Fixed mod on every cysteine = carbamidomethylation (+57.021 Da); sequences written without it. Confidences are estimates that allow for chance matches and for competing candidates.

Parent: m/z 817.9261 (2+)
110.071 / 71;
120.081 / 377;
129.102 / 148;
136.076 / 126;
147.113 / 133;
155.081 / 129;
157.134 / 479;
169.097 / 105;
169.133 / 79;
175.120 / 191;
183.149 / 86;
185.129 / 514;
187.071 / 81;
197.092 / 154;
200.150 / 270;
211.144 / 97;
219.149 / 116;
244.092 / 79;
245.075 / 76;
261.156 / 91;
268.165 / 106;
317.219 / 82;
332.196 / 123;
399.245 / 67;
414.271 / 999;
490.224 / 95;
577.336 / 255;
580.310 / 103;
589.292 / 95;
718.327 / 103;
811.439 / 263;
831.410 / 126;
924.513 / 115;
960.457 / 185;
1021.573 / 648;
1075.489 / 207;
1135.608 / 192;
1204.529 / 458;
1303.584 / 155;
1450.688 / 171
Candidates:
1. ALADENPLSFYPGIK, probability 99%
Modified residues: none
Theoretical neutral mass: 1633.8352 Da
Mass error: +1.5 ppm
Matched intensity: 63%
Backbone bonds with an ion: 9 of 14
Protein match: Ubiquitin-like protein 4A (551718, A0A7M7R9W6)
Position in protein: 49-63
Organism: Apis mellifera
Neutral mass: 1633.838 Da
Residues the ladder does not order: A1-L2, A3-E5, S9-F10, G13-I14
Ion assignments: 120.081 is Imm-F; 129.102 is y1-H2O; 136.076 is Imm-Y; 147.113 is y1; 155.081 is internal PG; 157.134 is a2; 183.149 is internal PL-CO; 185.129 is b2; 187.071 is internal AD; 211.144 is internal PL; 244.092 is internal EN; 245.075 is internal DE; 268.165 is internal PGI; 317.219 is y3; 414.271 is y4; 577.336 is y5; 811.439 is y7; 924.513 is y8; 1021.573 is y9; 1135.608 is y10
Probable second peptide in the scan: LAFVEDELEVAEDR [z=2] - 175.120 is y1; 332.196 is b3; 490.224 is y4; 589.292 is y5; 1075.489 is y9; 1204.529 is y10

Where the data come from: Source species: Apis mellifera. The sample was digested using trypsin. The measurements were made on Q Exactive.